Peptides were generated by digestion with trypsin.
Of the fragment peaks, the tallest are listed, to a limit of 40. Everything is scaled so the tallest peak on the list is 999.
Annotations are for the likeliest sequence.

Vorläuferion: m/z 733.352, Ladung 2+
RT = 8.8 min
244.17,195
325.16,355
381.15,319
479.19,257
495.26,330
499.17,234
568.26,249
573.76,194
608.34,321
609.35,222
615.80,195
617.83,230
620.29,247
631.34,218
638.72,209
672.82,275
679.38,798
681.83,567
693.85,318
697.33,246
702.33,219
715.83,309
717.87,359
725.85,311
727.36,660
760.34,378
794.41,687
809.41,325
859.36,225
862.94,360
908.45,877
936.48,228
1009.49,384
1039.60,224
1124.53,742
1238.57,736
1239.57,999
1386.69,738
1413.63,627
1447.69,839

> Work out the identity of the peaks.
495.26: y4
608.34: y5
679.38: y6
794.41: y7
908.45: y8
1009.49: y9
1124.53: y10
1238.57: y11
1239.57: y11+i

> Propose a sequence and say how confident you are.
NLNDTNDAINSFK - 99%

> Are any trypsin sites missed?
The peptide contains none.

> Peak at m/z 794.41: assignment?
Assignment for m/z 794.41: y7, i.e. the last 7 residues (DAINSFK), charge 1+.